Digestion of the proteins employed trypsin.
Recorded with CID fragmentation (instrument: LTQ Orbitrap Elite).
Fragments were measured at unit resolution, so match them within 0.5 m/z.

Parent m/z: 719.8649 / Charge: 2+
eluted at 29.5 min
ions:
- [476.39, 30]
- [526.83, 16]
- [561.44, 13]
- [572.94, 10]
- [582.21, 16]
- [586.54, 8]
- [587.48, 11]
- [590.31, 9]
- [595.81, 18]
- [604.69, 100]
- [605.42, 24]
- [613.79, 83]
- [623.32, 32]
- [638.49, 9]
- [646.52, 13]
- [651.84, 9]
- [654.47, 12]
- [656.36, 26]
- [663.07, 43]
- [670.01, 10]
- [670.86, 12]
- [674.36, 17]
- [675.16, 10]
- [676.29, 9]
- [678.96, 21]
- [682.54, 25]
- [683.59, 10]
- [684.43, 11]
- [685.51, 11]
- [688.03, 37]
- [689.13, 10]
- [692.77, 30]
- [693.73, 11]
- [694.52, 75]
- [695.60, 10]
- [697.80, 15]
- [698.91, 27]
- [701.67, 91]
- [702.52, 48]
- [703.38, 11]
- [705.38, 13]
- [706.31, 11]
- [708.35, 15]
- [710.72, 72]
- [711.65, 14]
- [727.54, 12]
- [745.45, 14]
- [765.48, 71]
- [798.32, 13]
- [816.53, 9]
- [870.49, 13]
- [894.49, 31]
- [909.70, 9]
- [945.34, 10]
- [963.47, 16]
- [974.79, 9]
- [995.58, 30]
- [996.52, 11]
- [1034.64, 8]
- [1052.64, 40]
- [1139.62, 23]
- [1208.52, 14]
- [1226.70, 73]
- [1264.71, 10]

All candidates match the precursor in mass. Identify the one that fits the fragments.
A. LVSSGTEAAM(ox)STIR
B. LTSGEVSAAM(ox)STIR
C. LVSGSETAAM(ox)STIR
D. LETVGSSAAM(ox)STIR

Answer: A, LVSSGTEAAM(ox)STIR.

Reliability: fairly high
Peak labels: y4 (476.39), y5 (623.32), y6 (694.52), y7 (765.48), y8 (894.49), y9 (995.58), y10 (1052.64), y10²⁺ (526.83), y11 (1139.62), y12 (1226.70), y12²⁺ (613.79), b7 (674.36), b8 (745.45), b9 (816.53), b10 (963.47), b13 (1264.71), y5-H2O (605.42), b7-H2O (656.36), b8-H2O (727.54), prec-H2O²⁺ (710.72), b7+i (675.16), y6+i (695.60), y9+i (996.52)